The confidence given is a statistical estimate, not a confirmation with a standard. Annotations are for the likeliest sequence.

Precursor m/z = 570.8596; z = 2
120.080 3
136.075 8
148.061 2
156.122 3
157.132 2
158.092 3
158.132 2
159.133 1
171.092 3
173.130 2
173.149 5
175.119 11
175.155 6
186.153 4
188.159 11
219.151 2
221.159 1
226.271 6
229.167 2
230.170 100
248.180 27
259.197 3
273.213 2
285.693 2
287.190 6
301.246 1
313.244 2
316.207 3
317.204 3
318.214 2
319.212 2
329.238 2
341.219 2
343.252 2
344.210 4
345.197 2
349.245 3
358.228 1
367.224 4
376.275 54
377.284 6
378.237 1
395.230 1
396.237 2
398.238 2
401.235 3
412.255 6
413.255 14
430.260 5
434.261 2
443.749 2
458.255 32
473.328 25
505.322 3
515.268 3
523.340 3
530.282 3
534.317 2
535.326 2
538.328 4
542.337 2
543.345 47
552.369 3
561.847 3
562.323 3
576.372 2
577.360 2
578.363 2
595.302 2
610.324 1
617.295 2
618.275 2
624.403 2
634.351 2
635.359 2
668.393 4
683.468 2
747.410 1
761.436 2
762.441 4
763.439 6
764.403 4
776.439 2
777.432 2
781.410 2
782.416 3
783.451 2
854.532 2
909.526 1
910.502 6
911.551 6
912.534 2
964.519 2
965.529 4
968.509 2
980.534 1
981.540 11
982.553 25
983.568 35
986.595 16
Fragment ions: 376.275 y1; 473.328 y2; 683.468 y4; 854.532 y7; 287.190 b1; 344.210 b2; 401.235 b3; 458.255 b4; 668.393 b6; 552.369 y3-H2O; 259.197 a1; 430.260 a4; 561.847 precursor-H2O²⁺; 230.170 whole tag
Assignment: [TMT6plex]-GGGGLPPK[TMT6plex] - almost certain, 98%
PTMs: a TMT 6/10/11-plex tag on the N-terminus and a TMT 6/10/11-plex tag on K8 | Calculated monoisotopic mass: 1139.7068 Da | Error: -1.9 ppm | Protein: Probable ATP-dependent RNA helicase DDX17 (DDX17, Q92841) | Position in protein: 101-108 | Measured neutral mass: 1139.705 Da

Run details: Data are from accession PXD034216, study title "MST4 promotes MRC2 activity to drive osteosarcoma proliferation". Material from Homo sapiens was analysed. Conditions of this sample: strain: SaOS-2; material: osteosarcoma cells; tmt mix: MST4 overexpression and empty vector control, three replicates each. The peptides come from proteins digested with trypsin. The spectra come from Orbitrap Fusion, and fragmentation was by HCD.